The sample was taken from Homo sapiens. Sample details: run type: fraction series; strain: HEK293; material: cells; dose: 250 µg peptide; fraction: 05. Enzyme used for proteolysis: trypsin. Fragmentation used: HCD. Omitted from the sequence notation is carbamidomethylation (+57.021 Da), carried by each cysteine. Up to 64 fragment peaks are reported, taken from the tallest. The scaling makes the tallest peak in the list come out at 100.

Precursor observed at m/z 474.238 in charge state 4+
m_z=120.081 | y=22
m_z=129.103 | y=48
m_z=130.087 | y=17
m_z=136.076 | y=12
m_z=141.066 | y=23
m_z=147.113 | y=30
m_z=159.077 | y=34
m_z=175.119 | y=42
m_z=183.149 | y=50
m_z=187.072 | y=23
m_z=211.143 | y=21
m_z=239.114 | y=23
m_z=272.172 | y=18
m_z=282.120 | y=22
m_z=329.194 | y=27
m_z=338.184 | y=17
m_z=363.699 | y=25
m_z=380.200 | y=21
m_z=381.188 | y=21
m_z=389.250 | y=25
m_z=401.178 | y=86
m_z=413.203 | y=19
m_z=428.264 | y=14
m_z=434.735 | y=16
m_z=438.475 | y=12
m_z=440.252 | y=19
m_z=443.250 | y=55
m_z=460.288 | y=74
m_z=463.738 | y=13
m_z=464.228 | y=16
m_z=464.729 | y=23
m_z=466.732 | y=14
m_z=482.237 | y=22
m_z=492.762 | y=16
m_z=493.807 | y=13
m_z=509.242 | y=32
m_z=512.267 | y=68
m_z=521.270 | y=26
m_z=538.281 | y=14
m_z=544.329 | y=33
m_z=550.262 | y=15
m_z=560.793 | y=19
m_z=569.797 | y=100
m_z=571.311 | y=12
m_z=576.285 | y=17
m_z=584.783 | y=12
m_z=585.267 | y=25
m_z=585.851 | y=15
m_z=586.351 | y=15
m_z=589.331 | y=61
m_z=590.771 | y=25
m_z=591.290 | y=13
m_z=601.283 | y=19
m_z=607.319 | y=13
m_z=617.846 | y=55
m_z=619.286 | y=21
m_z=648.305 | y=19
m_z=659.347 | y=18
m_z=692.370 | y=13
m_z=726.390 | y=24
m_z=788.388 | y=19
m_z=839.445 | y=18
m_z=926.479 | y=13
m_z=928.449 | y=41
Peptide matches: {"[+43.0058]-THVTHHPISDHEATLR": 0.50, "[+43.0058]-THVTHHPLSDHEATLR": 0.50}
These differ only by I and L, which have the same mass.
Ion assignments, assuming the first: 175.119 y1 +R, 389.250 y3 +TL, 460.288 y4 +A, 589.331 y5 +E, 726.390 y6 +H, 363.699 y6++, 928.449 y8 +SD, 464.729 y8++, 521.270 y9++ +I, 569.797 y10++ +P, 380.200 y10+++, 538.281 y14+++, 282.120 b2 +[+43.0058]-TH, 381.188 b3 +V, 482.237 b4 +T, 584.783 b10++, 512.267 y9-H2O++, 560.793 y10-H2O++, 464.228 b4-H2O, 601.283 b5-H2O, 183.149 int. PI-CO, 211.143 int. PI, 239.114 int. TH, 338.184 int. HVT, 413.203 int. PISD, 550.262 int. PISDH